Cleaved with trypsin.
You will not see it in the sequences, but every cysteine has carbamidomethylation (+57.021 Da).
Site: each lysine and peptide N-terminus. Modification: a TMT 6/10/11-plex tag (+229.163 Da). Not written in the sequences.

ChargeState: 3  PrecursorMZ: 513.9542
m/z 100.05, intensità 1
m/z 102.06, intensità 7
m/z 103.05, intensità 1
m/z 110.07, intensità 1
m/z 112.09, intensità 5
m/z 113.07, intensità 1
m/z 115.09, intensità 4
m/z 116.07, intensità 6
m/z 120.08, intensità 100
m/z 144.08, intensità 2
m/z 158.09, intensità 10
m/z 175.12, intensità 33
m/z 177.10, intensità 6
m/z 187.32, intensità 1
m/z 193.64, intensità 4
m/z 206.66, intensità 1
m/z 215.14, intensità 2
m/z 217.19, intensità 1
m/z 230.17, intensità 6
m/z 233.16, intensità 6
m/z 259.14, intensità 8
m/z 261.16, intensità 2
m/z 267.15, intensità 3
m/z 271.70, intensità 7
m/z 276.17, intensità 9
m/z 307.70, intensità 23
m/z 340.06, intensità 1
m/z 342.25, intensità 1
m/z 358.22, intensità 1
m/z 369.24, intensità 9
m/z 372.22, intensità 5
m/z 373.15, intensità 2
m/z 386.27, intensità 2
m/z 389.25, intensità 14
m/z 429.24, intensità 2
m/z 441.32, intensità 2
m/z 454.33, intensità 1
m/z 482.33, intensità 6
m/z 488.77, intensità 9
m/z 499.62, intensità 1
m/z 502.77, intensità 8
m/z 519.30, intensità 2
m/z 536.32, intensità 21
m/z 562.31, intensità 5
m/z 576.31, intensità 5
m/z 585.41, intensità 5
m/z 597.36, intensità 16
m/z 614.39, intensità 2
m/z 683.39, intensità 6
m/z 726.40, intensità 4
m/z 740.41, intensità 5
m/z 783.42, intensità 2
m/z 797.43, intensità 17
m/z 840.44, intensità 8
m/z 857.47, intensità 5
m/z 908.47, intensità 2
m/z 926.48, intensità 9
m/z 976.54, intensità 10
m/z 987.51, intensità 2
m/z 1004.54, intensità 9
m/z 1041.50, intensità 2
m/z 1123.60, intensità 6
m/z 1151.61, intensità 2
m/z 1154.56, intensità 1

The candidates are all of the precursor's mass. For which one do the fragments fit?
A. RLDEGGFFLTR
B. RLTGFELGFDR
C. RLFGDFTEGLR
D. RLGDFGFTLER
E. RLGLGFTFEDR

Option A. b and y ions with a match: 20 for A, 4 for B, 4 for C, 6 for D and 4 for E.

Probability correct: 0.99
Annotation: immonium E at 102.06 | immonium R-NH3 at 112.09 | immonium F at 120.08 | y1-NH3 at 158.09 | y1 at 175.12 | b1++ at 193.64 | internal-LT at 215.14 | whole tag at 230.17 | internal-FL-CO at 233.16 | y2-NH3 at 259.14 | internal-FL at 261.16 | y2 at 276.17 | b3++ at 307.70 | b4++ at 372.22 | b1 at 386.27 | y3 at 389.25 | b6++ at 429.24 | b2-NH3 at 482.33 | b7++ at 502.77 | y4-NH3 at 519.30 | y4 at 536.32 | b8++ at 576.31 | b3-NH3 at 597.36 | b3 at 614.39 | y5 at 683.39 | b4-NH3 at 726.40 | y6 at 740.41 | b5-NH3 at 783.42 | y7 at 797.43 | b6-NH3 at 840.44 | b6 at 857.47 | y8-H2O at 908.47 | y8 at 926.48 | a7 at 976.54 | b7-NH3 at 987.51 | b7 at 1004.54 | y9 at 1041.50 | a8 at 1123.60 | b8 at 1151.61